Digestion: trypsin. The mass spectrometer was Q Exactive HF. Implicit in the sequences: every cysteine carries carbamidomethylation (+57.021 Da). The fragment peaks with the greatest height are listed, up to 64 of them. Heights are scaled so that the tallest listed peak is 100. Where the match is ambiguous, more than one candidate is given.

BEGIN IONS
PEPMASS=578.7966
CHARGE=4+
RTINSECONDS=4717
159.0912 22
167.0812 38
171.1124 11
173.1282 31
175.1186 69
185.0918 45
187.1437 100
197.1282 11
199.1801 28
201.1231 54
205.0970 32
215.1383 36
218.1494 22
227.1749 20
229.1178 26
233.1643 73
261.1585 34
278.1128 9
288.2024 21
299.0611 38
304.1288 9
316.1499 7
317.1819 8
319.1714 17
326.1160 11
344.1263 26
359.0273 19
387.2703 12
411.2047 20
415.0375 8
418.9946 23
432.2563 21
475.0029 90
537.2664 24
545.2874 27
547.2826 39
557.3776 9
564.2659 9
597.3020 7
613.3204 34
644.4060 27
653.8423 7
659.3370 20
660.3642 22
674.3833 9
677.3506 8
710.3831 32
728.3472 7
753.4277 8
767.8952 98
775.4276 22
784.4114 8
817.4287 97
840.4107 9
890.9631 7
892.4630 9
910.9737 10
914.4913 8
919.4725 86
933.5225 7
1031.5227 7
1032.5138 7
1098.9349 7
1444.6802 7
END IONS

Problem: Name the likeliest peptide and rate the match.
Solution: EMTLGFVDLLRDDFIEKDR 0.99

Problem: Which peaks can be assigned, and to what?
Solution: [(175.1186, "y1"), (547.2826, "y4"), (660.3642, "y5"), (597.3020, "y9^2+"), (653.8423, "y10^2+"), (710.3831, "y11^2+"), (767.8952, "y12^2+"), (817.4287, "y13^2+"), (545.2874, "y13^3+"), (890.9631, "y14^2+"), (919.4725, "y15^2+"), (613.3204, "y15^3+"), (344.1263, "b3-H2O")]

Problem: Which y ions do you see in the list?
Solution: y1, y4, y5, y9, y10, y11, y12, y13, y14 and y15.

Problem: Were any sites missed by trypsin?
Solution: Yes: after R11 and K17 (2 in all).

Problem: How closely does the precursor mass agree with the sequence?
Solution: Expected m/z 578.7952; deviation +2.4 ppm.